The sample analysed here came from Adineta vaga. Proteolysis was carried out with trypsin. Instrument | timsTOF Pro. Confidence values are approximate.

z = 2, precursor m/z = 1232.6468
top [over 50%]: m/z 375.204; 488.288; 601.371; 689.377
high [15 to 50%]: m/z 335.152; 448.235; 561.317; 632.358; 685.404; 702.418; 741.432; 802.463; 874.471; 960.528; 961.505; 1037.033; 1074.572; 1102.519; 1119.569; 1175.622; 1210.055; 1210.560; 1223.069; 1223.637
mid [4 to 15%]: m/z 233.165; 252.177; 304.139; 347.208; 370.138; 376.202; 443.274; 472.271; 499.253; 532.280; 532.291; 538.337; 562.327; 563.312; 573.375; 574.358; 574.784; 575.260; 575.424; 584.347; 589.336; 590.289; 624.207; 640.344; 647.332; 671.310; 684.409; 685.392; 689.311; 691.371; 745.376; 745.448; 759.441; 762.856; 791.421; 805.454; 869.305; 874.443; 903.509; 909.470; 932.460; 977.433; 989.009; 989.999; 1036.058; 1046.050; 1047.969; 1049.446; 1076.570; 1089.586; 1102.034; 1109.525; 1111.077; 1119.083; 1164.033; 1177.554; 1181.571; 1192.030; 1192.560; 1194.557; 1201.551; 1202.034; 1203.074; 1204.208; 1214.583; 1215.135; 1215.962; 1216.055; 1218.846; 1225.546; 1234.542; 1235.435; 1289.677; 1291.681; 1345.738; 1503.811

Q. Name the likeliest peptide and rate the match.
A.
- NIFIITGDSGTGITNGTIGALLC[+57.0215]R, 99%

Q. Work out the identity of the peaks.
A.
y2 +C[+57.0215]R	335.15
y3 +L	448.24
y4 +L	561.32
y5 +A	632.36
y6 +G	689.38
y7 +I	802.46
y8 +T	903.51
y9 +G	960.53
y10 +N	1074.57
y11 +T	1175.62
y13 +GI	1345.74
y15 +GT	1503.81
y19(2+)	932.46
y20(2+) +I	989.01
y22(2+) +FI	1119.08
b3 +NIF	375.20
b4 +I	488.29
b5 +I	601.37
b6 +T	702.42
b7 +G	759.44
b8 +D	874.47
b9 +S	961.51
b11 +GT	1119.57
b13 +GI	1289.68
y21-NH3(2+)	1037.03
b5-NH3	584.35
b6-H2O	684.41
b6-NH3	685.39
b7-H2O	741.43
a3	347.21
a5	573.38
parent-H2O(2+)	1223.64

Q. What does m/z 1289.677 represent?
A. The annotation at m/z 1289.677 is b13, which stands for the first 13 residues (NIFIITGDSGTGI), charge 1+.

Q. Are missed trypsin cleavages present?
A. None.

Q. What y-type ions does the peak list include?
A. y2, y3, y4, y5, y6, y7, y8, y9, y10, y11, y13, y15, y19, y20 and y22.